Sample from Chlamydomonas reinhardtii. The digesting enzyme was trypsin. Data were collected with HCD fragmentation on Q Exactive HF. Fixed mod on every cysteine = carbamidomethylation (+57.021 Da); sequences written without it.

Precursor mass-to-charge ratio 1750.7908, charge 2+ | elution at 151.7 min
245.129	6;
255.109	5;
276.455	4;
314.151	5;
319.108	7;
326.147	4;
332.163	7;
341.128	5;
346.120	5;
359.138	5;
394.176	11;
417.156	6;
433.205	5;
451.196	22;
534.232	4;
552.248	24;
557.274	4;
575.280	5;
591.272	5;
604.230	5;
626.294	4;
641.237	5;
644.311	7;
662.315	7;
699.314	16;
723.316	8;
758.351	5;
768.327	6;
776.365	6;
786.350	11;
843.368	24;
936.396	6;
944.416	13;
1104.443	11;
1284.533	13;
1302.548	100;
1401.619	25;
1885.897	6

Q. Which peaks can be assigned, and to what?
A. 394.176 y3, 451.196 y4, 552.248 y5, 699.314 y6, 786.350 y7, 843.368 y8, 944.416 y9, 1104.443 y10, 1302.548 y12, 1401.619 y13, 1885.897 y19, 332.163 b3, 433.205 b4, 591.272 b6, 662.315 b7, 776.365 b8, 936.396 b9, 534.232 y5-H2O, 768.327 y7-H2O, 1284.533 y12-H2O, 314.151 b3-H2O, 644.311 b7-H2O, 758.351 b8-H2O, 245.129 PF internal, 319.108 CTG internal, 341.128 PTC-H2O internal, 346.120 ANC internal, 359.138 PTC internal, 417.156 ANCA internal, 575.280 PFTGTA internal

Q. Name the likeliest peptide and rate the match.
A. SPFTGTANCAITFSCGGTGLVVPTCTGSFTGCSK
Reliability: 0.99
Could also be: none close